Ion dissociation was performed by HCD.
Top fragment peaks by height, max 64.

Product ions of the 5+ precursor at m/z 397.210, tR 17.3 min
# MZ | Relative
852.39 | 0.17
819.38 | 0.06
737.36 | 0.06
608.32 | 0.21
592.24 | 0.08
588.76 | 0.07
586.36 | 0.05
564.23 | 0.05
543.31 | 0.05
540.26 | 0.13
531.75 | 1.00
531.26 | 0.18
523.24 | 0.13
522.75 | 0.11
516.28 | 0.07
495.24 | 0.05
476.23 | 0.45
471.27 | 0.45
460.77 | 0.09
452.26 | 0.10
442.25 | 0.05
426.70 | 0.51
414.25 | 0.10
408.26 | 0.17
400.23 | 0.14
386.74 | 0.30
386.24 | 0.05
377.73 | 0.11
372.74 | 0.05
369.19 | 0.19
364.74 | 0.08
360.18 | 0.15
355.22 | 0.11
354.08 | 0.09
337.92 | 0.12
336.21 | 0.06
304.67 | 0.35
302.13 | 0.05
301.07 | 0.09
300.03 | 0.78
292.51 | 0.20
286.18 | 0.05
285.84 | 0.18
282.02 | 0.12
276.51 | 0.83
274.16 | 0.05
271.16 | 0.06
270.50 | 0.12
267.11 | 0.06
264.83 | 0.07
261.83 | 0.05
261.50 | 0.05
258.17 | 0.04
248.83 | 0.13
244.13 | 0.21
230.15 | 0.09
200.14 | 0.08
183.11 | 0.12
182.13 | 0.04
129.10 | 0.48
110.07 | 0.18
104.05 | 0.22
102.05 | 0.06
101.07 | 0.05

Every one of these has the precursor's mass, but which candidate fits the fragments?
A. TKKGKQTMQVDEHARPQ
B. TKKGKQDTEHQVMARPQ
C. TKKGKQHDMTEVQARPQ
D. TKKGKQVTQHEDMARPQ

Answer: A

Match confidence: secure, 99%
Marked peaks: y9-17(2+) 531.75 | y7(2+) 426.70 | y4 471.27 | y8(2+) 476.23 | y5(2+) 304.67 | b7(2+) 386.74 | M immonium 104.05 | y2 244.13 | y5 608.32 | y6(2+) 369.19 | H immonium 110.07 | y9-18(2+) 531.26 | y7 852.39 | y6-18(2+) 360.18 | y3 400.23 | y9(2+) 540.26 | b7-18(2+) 377.73 | b8(2+) 452.26 | b2 230.15 | b9(2+) 516.28 | b6(2+) 336.21 | y6 737.36 | E immonium 102.05 | internal EH 267.11 | Q immonium 101.07